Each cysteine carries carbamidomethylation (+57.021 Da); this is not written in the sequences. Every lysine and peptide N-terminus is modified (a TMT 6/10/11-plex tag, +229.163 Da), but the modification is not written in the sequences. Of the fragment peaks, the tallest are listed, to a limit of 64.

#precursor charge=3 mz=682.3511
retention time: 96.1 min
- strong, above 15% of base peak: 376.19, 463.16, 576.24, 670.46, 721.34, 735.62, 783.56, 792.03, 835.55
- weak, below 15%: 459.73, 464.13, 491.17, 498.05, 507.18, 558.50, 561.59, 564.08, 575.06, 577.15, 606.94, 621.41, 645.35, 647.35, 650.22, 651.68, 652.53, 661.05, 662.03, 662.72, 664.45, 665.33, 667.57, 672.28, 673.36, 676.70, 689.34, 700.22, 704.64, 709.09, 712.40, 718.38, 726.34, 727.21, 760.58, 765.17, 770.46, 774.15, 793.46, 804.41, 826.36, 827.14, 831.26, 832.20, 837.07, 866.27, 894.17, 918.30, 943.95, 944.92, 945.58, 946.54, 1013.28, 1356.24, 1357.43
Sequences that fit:
1. SNSCSTFNNDILSK (confidence 99%)
Mods: only the fixed ones
Chemical formula: C80[13C]8H143N21[15N]2O30S
Calculated monoisotopic mass: 2044.0301 Da
Mass error: +0.7 ppm
Bond coverage: 9 of 13
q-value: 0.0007
Neutral mass: 2044.031 Da
Order not shown by the fragments: S1-S5
Fragment annotation: b(11)^2 (735.62) | b(12)^2 (792.03) | y(2) (463.16) | y(3) (576.24) | b(13)^2 (835.55) | y(1) (376.19) | b(11)-H2O^2 (726.34) | y(3) isotope (577.15) | y(2) isotope (464.13) | b(4)-NH3 (661.05) | y(4) (689.34) | b(6) (866.27) | b(7)-H2O^2 (498.05) | b(7) (1013.28) | a(4) (650.22) | y(5) (804.41) | b(8)^2 (564.08) | b(5) (765.17) | y(4)-NH3 (672.28) | y(6)^2 (459.73) | b(4)-NH3 isotope (662.03)

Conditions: Species listed for the study: Homo sapiens and Mus musculus. The study asks how loss or mutation of the proteasome shuttle UBQLN2, linked to familial ALS/FTD, changes the proteome of mouse neural tissue. This dataset is one TMT10-plex of hippocampus from Ubqln2 knockout and wild-type littermate male mice. It was split into 12 high-pH reversed-phase fractions, each analysed by SPS-MS3. Sample conditions: material: hippocampus; tmt channels: Ubqln2 knockout and wild type littermates mixed; method: TMT10-plex SPS-MS3, Orbitrap Fusion; fraction: 7. Protease used: trypsin. How were the ions fragmented? By CID. Fragments were measured at unit resolution, so match them within 0.5 m/z.